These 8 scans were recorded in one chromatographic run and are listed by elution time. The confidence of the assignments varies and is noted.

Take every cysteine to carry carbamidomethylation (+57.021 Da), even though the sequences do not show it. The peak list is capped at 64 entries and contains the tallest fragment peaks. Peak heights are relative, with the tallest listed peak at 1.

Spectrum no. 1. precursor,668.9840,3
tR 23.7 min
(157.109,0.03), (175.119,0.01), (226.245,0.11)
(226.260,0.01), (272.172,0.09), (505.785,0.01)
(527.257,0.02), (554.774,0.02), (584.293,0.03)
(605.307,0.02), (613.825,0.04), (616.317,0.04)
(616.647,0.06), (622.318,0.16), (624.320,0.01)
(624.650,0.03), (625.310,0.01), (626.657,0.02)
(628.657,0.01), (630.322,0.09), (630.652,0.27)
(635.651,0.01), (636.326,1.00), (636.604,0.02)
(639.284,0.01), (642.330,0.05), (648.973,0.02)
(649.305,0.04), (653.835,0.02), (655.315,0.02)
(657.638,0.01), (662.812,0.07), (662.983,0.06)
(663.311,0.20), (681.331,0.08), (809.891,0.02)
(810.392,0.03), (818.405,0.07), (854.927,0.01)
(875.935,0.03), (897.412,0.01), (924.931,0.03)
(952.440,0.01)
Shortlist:
1) RPQPSDSERPRPYS[Phospho]PR - 90%
Mods: phosphorylation on S14
Peak identities:
157.109: y1-H2O
175.119: y1
272.172: y2
505.785: y8-H3PO4^2+
527.257: b9^2+
554.774: y8^2+
613.825: y10-H3PO4^2+
636.326: prec-H3PO4^3+
653.835: b11^2+
662.812: y10^2+
662.983: prec-H2O^3+
663.311: prec-NH3^3+
681.331: b6
818.405: b14-H3PO4^2+
875.935: y15-H3PO4^2+
897.412: b8
924.931: y15^2+
952.440: y7

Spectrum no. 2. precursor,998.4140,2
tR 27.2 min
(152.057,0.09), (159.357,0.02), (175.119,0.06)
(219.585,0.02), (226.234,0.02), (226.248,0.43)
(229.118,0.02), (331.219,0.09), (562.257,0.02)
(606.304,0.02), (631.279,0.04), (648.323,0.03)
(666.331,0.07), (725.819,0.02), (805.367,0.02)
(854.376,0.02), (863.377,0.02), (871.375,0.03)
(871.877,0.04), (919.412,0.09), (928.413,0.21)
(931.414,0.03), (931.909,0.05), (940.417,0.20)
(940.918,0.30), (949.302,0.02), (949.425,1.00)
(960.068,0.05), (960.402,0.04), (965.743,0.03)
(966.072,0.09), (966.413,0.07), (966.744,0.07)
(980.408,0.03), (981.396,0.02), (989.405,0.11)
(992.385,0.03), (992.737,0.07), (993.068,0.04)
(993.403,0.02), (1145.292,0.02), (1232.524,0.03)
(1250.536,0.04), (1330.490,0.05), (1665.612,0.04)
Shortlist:
1) SSSGSRS[Phospho]PPYEDGYDRR - 85%
2) something else - 15%
Mods: phosphorylation on S7
Peak identities:
175.119: y1
331.219: y2
562.257: b6
631.279: b7-H3PO4
648.323: y5-H2O
666.331: y5
949.425: prec-H3PO4^2+
989.405: prec-H2O^2+
1232.524: b12-H3PO4
1250.536: y10-NH3
1330.490: b12
1665.612: b15

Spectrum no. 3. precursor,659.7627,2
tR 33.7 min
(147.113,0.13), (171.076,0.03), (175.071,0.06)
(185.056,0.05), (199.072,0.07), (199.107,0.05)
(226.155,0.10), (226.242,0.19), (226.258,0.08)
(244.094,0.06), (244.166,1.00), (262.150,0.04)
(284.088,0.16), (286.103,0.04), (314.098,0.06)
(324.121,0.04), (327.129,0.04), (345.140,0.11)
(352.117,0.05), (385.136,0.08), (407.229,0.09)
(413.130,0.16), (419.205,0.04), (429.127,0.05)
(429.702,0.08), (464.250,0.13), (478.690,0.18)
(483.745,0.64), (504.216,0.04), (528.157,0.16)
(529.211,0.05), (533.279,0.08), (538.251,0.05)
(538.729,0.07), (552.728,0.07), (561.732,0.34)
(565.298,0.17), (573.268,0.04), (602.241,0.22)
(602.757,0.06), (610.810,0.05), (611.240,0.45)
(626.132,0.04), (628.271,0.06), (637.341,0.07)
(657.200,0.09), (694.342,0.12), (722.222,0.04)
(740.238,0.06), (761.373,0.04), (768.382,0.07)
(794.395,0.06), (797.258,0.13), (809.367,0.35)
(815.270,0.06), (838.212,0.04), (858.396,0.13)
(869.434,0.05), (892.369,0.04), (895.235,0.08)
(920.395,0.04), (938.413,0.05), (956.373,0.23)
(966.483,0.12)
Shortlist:
1) SSSTPCLS[Phospho]PM[Oxidation]R - 90%
Mods: phosphorylation on S8 and oxidation on M10
Peak identities:
175.071: b2
244.094: b3-H2O
345.140: b4-H2O
419.205: y3
429.702: y7-H3PO4^2+
478.690: y7^2+
529.211: y8^2+
858.396: y7-H3PO4
892.369: y7-CH4SO
956.373: y7

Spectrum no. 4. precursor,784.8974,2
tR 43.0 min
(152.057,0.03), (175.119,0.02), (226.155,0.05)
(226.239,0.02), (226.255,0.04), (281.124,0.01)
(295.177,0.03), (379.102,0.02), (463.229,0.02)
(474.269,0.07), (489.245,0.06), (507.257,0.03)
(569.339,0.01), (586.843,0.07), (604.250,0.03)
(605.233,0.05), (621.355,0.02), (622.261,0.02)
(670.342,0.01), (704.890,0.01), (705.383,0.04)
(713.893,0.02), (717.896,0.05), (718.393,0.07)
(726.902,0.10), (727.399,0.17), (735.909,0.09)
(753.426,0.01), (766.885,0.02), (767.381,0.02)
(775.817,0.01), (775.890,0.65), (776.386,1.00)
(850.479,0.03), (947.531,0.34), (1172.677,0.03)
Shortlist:
1) QTS[Phospho]PKPPPSPSPLR - 99%
Mods: phosphorylation on S3
Protein's organism: Arabidopsis thaliana
Peak identities:
175.119: y1
226.155: PK internal
379.102: b3-H2O
474.269: y9^2+
569.339: y5
586.843: y11^2+
604.250: b5-H2O
605.233: b5-NH3
621.355: y12-H3PO4^2+
622.261: b5
670.342: y12^2+
718.393: b7-H3PO4
735.909: prec-H3PO4^2+
753.426: y7
775.890: prec-H2O^2+
776.386: prec-NH3^2+
850.479: y8
947.531: y9
1172.677: y11

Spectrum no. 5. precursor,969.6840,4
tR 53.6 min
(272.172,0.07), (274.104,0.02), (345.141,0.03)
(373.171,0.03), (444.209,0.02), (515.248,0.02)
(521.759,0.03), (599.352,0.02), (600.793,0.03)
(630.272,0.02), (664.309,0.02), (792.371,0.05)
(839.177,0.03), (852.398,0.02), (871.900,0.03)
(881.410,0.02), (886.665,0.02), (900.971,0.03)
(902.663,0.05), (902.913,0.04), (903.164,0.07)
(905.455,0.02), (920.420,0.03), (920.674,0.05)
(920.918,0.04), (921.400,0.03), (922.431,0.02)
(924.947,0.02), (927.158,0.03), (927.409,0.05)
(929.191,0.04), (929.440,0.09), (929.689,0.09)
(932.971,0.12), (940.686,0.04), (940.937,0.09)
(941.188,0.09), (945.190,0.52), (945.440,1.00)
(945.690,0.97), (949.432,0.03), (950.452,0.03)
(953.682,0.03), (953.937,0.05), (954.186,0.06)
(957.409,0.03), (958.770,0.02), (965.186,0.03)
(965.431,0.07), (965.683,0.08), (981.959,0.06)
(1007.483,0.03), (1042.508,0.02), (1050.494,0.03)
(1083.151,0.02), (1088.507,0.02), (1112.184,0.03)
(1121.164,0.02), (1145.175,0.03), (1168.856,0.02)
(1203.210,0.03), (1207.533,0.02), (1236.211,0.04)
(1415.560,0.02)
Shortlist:
1) VASDAADESEHSSEQGQGKPLANSLS[Phospho]SAHLQSM[Oxidation]GTPR - 40%
2) VASDAADESEHSSEQGQGKPLANS[Phospho]LSSAHLQSM[Oxidation]GTPR - 40%
3) VASDAADESEHSSEQGQGKPLANSLSS[Phospho]AHLQSM[Oxidation]GTPR - 5%
Peak identities (first sequence):
272.172: y2
274.104: ASD internal
345.141: SEQ internal
373.171: b4
444.209: b5
515.248: b6
521.759: y9^2+
600.793: y11^2+
630.272: b7
664.309: y6
792.371: y7
905.455: y8
927.158: y35^4+
927.409: y35^4+ isotope
932.971: y18-H3PO4^2+
945.190: prec-H3PO4^4+
945.440: prec-H3PO4^4+ isotope
945.690: prec-H3PO4^4+ 2nd isotope
953.682: prec-CH4SO^4+
953.937: prec-CH4SO^4+ isotope
954.186: prec-CH4SO^4+ 2nd isotope
957.409: b19^2+
965.186: prec-H2O^4+
965.431: prec-NH3^4+
965.683: prec-NH3^4+ isotope
981.959: y18^2+
1042.508: y9
1121.164: y31^3+
1415.560: b14

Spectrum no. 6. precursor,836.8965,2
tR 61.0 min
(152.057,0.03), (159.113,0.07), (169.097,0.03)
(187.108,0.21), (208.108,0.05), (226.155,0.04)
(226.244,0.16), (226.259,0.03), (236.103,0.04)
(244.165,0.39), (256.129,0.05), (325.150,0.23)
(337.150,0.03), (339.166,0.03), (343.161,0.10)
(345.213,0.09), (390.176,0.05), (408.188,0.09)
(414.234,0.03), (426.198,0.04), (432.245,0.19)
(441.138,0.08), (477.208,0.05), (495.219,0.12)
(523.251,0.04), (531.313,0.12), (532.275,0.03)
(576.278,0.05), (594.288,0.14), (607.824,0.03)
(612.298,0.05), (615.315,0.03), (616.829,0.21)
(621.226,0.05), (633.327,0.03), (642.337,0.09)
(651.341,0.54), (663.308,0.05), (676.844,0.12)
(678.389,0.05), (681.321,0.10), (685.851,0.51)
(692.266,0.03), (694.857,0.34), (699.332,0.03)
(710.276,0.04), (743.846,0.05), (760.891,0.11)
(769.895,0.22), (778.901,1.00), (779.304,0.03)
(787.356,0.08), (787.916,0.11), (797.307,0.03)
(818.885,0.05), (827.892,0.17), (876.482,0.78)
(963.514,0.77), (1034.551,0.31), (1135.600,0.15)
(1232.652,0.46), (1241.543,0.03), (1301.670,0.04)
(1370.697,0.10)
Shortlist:
1) VSSS[Phospho]PTASPTFVSTPK - 95%
Mods: phosphorylation on S4
Peak identities:
159.113: a2
169.097: b2-H2O
187.108: b2
226.155: y2-H2O
244.165: y2
256.129: b3-H2O
343.161: b4-H3PO4
345.213: y3
414.234: y4-H2O
432.245: y4
441.138: b4
531.313: y5
532.275: PTFVS internal
607.824: y12-H2O^2+
612.298: b7-H3PO4
616.829: y12^2+
621.226: b6-H2O
633.327: PTFVST internal
651.341: y13-H3PO4^2+
692.266: b7-H2O
694.857: y14-H3PO4^2+
699.332: b8-H3PO4
710.276: b7
743.846: y14^2+
779.304: b8-H2O
787.356: y15^2+
797.307: b8
827.892: prec-H2O^2+
876.482: y8
963.514: y9
1034.551: y10
1135.600: y11
1232.652: y12
1241.543: b12
1301.670: y13-H3PO4

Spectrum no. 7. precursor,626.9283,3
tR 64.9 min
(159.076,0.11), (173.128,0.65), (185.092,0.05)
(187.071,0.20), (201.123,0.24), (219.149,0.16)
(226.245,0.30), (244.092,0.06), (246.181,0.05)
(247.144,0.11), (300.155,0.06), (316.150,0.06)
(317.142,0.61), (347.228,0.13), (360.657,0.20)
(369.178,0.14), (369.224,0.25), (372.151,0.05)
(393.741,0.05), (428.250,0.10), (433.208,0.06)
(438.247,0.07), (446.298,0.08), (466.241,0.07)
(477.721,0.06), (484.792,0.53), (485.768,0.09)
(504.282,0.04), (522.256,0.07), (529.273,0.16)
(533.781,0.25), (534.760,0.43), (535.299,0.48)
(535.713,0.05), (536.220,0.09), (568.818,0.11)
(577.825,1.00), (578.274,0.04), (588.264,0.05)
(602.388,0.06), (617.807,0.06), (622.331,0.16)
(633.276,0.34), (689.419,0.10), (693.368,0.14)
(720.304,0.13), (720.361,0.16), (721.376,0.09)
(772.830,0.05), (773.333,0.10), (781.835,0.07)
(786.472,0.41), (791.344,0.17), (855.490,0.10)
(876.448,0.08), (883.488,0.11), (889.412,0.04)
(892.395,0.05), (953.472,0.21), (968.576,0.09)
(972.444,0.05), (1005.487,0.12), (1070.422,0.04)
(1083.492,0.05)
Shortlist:
1) SLDQQTS[Phospho]FTASPS[Phospho]PPR - 65%
2) SLDQQT[Phospho]SFTASPS[Phospho]PPR - 30%
Peak identities (first sequence):
173.128: a2
201.123: b2
316.150: b3
317.142: y5^2+
360.657: y6^2+
369.224: y3
372.151: DQQ internal
438.247: y4-H3PO4
535.299: y5-H3PO4
536.220: y4
622.331: y6-H3PO4
633.276: y5
693.368: y7-H3PO4
720.304: y6
773.333: y7-H2O
791.344: y7
889.412: b8-H3PO4
892.395: y8
1070.422: b9-H2O

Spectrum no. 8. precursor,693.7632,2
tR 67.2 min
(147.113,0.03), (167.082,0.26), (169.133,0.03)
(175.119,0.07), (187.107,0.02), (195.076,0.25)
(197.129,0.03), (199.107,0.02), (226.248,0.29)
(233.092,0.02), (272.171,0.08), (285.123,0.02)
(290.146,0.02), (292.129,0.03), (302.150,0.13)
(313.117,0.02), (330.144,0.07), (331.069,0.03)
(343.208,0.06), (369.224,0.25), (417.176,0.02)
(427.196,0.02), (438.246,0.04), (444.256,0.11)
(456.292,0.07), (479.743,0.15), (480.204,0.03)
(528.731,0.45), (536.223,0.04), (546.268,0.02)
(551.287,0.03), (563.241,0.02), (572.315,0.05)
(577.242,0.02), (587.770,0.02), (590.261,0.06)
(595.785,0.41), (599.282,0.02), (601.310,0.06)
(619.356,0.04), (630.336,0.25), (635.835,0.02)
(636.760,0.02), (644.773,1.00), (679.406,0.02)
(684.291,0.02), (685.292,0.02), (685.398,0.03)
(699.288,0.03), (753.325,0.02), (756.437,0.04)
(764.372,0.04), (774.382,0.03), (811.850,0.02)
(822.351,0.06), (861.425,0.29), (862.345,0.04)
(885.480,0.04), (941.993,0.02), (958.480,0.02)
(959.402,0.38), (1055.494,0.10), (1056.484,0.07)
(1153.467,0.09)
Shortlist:
1) YS[Phospho]PPYYS[Phospho]PPR - 99%
Mods: phosphorylation on S2 and phosphorylation on S7
Peak identities:
175.119: y1
233.092: b2-H3PO4
272.171: y2
330.144: b3-H3PO4
331.069: b2
369.224: y3
427.196: b4-H3PO4
438.246: y4-H3PO4
479.743: y8-H3PO4^2+
480.204: y7^2+
528.731: y8^2+
536.223: y4
563.241: y9-H3PO4^2+
590.261: b5-H3PO4
601.310: y5-H3PO4
644.773: prec-H3PO4^2+
699.288: y5
753.325: b6-H3PO4
764.372: y6-H3PO4
861.425: y7-H3PO4
862.345: y6
958.480: y8-H3PO4
959.402: y7

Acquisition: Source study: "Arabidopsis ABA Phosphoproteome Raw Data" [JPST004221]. The sample derives from Arabidopsis thaliana. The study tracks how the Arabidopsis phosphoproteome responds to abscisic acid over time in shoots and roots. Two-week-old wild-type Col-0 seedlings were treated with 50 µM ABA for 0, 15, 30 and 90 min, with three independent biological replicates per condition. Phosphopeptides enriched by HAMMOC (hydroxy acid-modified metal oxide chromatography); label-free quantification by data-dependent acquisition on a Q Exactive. Experimental condition: strain: Col-0; genotype: wild type; material: root; treatment: abscisic acid (ABA); dose: 50 µM; time: 0 min; extract: phosphopeptide enrichment (HAMMOC). Protein digestion was performed with trypsin. Fragmentation was carried out by HCD, with Q Exactive as the instrument.